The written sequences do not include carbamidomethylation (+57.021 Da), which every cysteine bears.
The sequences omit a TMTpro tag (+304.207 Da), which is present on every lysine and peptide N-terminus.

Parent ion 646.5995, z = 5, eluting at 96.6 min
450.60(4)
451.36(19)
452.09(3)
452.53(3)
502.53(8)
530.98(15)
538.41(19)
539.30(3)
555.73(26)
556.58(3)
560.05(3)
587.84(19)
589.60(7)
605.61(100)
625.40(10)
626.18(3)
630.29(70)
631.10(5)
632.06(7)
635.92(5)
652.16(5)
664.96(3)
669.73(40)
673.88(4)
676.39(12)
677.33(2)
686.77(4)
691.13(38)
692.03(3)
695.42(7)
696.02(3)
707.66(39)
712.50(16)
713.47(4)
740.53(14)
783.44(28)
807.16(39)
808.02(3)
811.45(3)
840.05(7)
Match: KKPAGPSVSELIVQAVSSSK
P(correct): 0.99
Other contenders: -
Calculated mass: 3227.9599 Da
Share of listed intensity explained: 39%
Backbone bonds with an ion: 9 of 19
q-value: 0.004
From protein: Histone H1.1 (H1-1, P43275)
Observed mass: 3227.961 Da
Peak identities: b4 2+ = 669.73, b12 3+ = 707.66, b15 3+ = 807.16, b14 3+ = 783.44, y2 = 538.41, y1 = 451.36, y4 = 712.50, b13 3+ = 740.53, y3 = 625.40, y4 M+1 = 713.47, y5 = 811.45, y2 M+1 = 539.30

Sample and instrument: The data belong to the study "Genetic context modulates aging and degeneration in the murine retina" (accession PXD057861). The sample was taken from Mus musculus. Half retinas extracted in methanol:acetonitrile:water, protein pellets resolubilized, reduced, alkylated, trypsin digested, C18 cleaned, TMTpro 16-plex labelled with pooled carrier; nanoLC 180 min on Orbitrap Eclipse with FAIMS, SPS MS3 real-time search, positive mode. Sample conditions: material: retina; mixed conditions: nine mouse strains at 4, 12 and 18 months, both sexes, plus pooled carrier channel. Enzyme: trypsin. The mass spectrometer used was Orbitrap Eclipse, with CID as the fragmentation method. Expect fragment mass errors of up to 0.5 m/z.